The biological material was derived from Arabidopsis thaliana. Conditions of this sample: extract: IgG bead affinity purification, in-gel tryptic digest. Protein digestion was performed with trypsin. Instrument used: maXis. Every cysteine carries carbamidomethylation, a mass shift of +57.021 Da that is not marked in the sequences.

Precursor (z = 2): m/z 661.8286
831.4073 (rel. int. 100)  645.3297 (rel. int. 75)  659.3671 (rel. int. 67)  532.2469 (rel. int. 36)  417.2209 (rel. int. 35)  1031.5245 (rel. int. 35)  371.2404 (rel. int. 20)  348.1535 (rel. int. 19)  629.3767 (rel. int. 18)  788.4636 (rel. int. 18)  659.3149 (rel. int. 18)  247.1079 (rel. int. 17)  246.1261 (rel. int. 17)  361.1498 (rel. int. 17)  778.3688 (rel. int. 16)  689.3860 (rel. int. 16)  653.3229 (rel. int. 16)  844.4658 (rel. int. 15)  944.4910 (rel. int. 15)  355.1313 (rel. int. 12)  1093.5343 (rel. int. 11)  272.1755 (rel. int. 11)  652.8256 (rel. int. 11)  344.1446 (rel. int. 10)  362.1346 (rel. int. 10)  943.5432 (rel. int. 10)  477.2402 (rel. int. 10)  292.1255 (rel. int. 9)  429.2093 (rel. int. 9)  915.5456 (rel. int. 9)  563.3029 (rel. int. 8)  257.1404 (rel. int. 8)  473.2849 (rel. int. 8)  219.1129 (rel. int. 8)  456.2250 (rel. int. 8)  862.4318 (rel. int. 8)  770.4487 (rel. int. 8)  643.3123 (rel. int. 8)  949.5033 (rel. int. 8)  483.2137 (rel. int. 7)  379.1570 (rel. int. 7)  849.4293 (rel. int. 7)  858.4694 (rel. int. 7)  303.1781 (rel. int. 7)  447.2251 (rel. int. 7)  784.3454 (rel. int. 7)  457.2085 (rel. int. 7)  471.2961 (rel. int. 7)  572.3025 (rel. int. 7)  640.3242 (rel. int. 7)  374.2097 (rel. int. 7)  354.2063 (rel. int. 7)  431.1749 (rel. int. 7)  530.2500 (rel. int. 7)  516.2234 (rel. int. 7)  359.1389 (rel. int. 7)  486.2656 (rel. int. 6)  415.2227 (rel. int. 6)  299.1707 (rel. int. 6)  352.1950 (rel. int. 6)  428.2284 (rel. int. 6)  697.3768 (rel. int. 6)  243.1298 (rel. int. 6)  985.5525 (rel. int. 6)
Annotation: y2 = 303.1781; y3 = 417.2209; y4 = 532.2469; y5 = 645.3297; y6 = 831.4073; y7 = 944.4910; y8 = 1031.5245; b2 = 292.1255; b3 = 379.1570; b3-H2O = 361.1498; b3-NH3 = 362.1346; prec-H2O^2+ = 652.8256; prec-H2O^2+ isotope = 653.3229
Ranking:
  QYSLWLDNQR, probability 99%
Theoretical neutral mass: 1321.6415 Da; Precursor mass error: +0.9 ppm; Precursor neutral mass: 1321.643 Da; Order not shown by the fragments: Q1-Y2, Q9-R10